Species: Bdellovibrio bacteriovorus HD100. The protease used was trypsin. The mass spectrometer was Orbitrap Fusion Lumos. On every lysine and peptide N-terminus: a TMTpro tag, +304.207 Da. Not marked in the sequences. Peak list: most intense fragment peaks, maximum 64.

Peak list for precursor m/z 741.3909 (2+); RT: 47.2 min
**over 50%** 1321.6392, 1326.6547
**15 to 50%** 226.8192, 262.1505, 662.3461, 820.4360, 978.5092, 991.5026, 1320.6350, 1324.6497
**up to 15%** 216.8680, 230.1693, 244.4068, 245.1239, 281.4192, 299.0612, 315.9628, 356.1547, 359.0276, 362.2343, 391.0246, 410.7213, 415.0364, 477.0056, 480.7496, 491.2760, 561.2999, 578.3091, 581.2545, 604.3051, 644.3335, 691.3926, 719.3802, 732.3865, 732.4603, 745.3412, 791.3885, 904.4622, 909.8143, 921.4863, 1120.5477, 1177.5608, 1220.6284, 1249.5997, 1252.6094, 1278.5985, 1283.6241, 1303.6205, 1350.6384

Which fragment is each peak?
y2 262.1505
y5 561.2999
y6 662.3461
y7 791.3885
y9 991.5026
y10 1120.5477
b1 362.2343
b2 491.2760
b3 578.3091
b4 691.3926
b5 820.4360
b6 921.4863
b7 978.5092
b9 1220.6284
y2-17 245.1239
y6-18 644.3335
prec-18(2+) 732.3865

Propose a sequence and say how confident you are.
GESLETGIESR
Posterior probability: 99%

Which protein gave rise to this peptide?
Carboxy-terminal processing protease (B9G79_12550, A0A1Z3NA75), residues 101 to 111.

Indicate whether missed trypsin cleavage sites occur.
Missed cleavages: none.

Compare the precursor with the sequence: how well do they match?
We calculate m/z 741.3920, so the error is -1.4 ppm.